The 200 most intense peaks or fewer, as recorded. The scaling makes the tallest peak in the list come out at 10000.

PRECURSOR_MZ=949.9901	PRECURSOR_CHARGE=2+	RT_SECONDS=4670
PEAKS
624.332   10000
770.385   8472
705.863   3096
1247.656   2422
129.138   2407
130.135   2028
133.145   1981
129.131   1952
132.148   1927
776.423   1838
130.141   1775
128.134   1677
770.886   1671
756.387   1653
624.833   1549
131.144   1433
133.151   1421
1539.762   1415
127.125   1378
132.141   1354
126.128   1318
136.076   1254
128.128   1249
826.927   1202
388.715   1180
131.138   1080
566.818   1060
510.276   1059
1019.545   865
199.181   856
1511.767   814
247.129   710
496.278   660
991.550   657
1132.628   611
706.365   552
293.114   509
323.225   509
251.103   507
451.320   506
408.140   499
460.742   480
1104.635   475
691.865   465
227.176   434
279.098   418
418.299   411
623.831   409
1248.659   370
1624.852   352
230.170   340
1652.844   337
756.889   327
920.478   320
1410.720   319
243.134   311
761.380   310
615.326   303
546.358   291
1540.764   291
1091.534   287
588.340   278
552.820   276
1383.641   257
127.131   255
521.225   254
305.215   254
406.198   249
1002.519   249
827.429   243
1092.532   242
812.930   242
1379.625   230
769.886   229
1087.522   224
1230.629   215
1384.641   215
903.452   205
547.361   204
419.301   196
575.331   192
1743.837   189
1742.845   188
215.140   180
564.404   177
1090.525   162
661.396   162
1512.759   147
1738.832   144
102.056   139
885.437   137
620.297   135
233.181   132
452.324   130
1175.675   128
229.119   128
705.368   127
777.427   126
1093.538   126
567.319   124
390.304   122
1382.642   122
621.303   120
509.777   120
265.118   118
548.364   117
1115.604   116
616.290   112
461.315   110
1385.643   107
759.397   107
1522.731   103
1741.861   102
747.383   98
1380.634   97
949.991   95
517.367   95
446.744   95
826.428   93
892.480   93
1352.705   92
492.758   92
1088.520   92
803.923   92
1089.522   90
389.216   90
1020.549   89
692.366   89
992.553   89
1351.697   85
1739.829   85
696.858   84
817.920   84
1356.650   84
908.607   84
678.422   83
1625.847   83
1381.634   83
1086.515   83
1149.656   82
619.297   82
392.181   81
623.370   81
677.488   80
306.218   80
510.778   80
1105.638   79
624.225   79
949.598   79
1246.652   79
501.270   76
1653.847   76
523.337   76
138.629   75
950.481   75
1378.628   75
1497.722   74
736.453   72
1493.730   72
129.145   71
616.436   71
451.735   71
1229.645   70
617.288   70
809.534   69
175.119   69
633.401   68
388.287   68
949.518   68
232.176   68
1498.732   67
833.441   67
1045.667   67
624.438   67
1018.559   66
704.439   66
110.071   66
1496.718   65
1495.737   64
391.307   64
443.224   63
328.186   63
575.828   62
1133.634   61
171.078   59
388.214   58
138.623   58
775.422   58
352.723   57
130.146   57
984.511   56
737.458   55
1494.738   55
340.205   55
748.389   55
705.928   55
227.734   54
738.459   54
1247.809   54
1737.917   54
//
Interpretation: (tmtpro)-RAEDGSVIDYELID - 0.99
Molecular formula: C76[13C]7H132N18[15N]2O30 | Calculated monoisotopic mass: 1897.9594 Da | Explained intensity: 81% | Cleavages seen: 11 of 13 | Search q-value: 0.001 | Observed mass: 1897.966 Da | Specificity: one end was not made by the enzyme | Order not shown by the fragments: A2-E3, I13-D14
Peak annotations:
247.129,y_2
461.315,b_1
661.396,b_3
776.423,b_4
833.441,b_5
920.478,b_6
1019.545,b_7
510.276,b_7^2+
1132.628,b_8
566.818,b_8^2+
1247.656,b_9
624.332,b_9^2+
1410.720,b_10
705.863,b_10^2+
1539.762,b_11
770.385,b_11^2+
1652.844,b_12
826.927,b_12^2+
229.119,y_2-H2O
759.397,b_4-NH3
903.452,b_6-NH3
1002.519,b_7-NH3
501.270,b_7-H2O^2+
1115.604,b_8-NH3
1229.645,b_9-H2O
1230.629,b_9-NH3
615.326,b_9-H2O^2+
696.858,b_10-H2O^2+
1522.731,b_11-NH3
761.380,b_11-H2O^2+
817.920,b_12-H2O^2+
633.401,a_3
892.480,a_6
991.550,a_7
1104.635,a_8
1511.767,a_11
1624.852,a_12
949.991,prec^2+
199.181,internal-LI-CO
215.140,internal-EL-CO
227.176,internal-LI
243.134,internal-EL
251.103,internal-DY-CO
265.118,internal-YE-CO
279.098,internal-DY
293.114,internal-YE
328.186,internal-VID
392.181,internal-IDY
406.198,internal-YEL
408.140,internal-DYE
521.225,internal-IDYE
102.056,imm E
136.076,imm Y
305.215,intact tag
126.128,reporter ion
127.125,reporter ion
127.131,reporter ion
128.128,reporter ion
128.134,reporter ion
129.131,reporter ion
129.138,reporter ion
129.145,reporter ion
130.135,reporter ion
130.141,reporter ion
130.146,reporter ion
131.138,reporter ion
131.144,reporter ion
132.141,reporter ion
132.148,reporter ion
133.145,reporter ion
133.151,reporter ion
306.218,intact tag 13C
510.778,b_7^2+ 13C
567.319,b_8^2+ 13C
624.833,b_9^2+ 13C
706.365,b_10^2+ 13C
770.886,b_11^2+ 13C
777.427,b_4 13C
827.429,b_12^2+ 13C
992.553,a_7 13C
1020.549,b_7 13C
1105.638,a_8 13C
1133.634,b_8 13C
1248.659,b_9 13C
1512.759,a_11 13C
1540.764,b_11 13C
1625.847,a_12 13C
1653.847,b_12 13C

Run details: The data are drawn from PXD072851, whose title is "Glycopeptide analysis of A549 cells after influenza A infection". Experimental condition: organism: Homo sapiens; influenza A virus; strain: A549; material: cells; fraction: F13. The proteins had been digested by trypsin. The fragments were produced by HCD.